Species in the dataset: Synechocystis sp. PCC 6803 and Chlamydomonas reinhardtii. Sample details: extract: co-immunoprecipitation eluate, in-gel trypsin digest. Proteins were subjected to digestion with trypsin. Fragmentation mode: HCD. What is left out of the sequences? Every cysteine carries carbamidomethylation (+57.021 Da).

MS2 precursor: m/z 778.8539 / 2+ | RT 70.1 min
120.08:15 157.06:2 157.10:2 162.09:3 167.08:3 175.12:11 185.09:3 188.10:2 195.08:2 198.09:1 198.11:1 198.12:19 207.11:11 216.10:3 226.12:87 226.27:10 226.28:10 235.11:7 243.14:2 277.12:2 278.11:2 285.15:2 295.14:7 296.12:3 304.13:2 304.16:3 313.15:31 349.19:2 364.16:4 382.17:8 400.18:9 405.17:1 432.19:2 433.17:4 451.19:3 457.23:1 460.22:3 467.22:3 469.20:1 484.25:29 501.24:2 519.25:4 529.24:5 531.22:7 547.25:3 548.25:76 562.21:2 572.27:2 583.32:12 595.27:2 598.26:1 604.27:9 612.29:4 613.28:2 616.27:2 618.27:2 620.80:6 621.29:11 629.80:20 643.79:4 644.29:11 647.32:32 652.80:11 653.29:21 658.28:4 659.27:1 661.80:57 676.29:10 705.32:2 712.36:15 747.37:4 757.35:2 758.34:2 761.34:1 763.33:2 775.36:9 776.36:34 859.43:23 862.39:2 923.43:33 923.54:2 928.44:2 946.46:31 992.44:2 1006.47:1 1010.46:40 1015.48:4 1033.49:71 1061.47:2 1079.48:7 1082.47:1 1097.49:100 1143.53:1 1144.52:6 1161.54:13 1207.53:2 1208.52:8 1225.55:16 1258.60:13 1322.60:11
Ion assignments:
1097.49 → y9
226.12 → internal PQ
548.25 → y4
1033.49 → y9-CH4SO
661.80 → y11++
1010.46 → y8
776.36 → y6
923.43 → y7
647.32 → y5
946.46 → y8-CH4SO
313.15 → internal SPQ
484.25 → y4-CH4SO
859.43 → y7-CH4SO
653.29 → y11-NH3++
629.80 → y11-CH4SO++
198.12 → internal PQ-CO
1225.55 → y10
120.08 → Imm-F
712.36 → y6-CH4SO
1161.54 → y10-CH4SO
1258.60 → y11-CH4SO
583.32 → y5-CH4SO
207.11 → a2
175.12 → y1
1322.60 → y11
652.80 → y11-H2O++
676.29 → internal PQSSFE
604.27 → y10-H2O++
400.18 → internal SPQS
1208.52 → y10-NH3
531.22 → y4-NH3
1079.48 → y9-H2O
295.14 → internal SPQ-H2O
235.11 → b2
529.24 → b5-H2O
519.25 → a5
547.25 → b5
460.22 → b4
304.16 → y2
216.10 → internal QS
167.08 → internal SP-H2O
185.09 → internal SP
758.34 → y6-H2O
1207.53 → y10-H2O
616.27 → b6-H2O
705.32 → y12++
188.10 → internal QS-CO
157.10 → internal SP-CO
277.12 → internal FE
613.28 → y10++
198.09 → internal QS-H2O
Rank 1: FSPQSSFEVPM[+15.9949]ER [near certain, 99%]
Modifications: oxidation on M11; Formula: C68H101N17O23S; Theoretical neutral mass: 1555.6977 Da; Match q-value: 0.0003; Organism: Chlamydomonas reinhardtii; Measured neutral mass: 1555.693 Da; Order not fixed by the main ion series: P10-M11